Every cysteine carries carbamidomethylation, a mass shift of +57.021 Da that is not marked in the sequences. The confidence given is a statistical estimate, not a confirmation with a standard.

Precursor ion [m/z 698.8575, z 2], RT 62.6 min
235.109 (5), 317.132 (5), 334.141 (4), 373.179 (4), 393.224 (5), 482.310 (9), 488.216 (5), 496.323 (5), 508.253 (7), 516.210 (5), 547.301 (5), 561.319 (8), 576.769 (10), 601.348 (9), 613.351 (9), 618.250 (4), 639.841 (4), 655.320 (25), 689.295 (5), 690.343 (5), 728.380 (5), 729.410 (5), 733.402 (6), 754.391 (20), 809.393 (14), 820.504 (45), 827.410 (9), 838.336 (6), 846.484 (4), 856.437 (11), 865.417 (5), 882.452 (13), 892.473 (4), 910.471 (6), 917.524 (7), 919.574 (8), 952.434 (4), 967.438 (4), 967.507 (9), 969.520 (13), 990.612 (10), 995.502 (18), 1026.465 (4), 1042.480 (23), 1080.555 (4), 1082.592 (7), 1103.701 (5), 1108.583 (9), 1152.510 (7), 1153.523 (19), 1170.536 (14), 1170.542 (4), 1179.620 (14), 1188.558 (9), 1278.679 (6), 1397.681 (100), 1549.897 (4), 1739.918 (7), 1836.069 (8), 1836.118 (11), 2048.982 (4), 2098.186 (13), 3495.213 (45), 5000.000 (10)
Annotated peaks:
y3	393.224
y4	508.253
y5	655.320
y6	754.391
y7	882.452
y8	1042.480
y9	1170.536
y7-NH3	865.417
y9-H2O	1152.510
y9-NH3	1153.523
y9-H2O^2+	576.769
p-NH3^2+	690.343
internal DFA	334.141
Candidates:
#1 LIQCQVFDFAR (prob. 99%)
Calculated mass: 1395.6969 Da
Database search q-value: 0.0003
Order not shown by the fragments: F9-R11

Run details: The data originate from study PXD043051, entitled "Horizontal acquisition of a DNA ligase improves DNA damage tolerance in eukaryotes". Organism: Adineta vaga. Experimental condition: material: whole animal soluble protein extract. Peptides were generated by digestion with trypsin. The instrument was timsTOF Pro.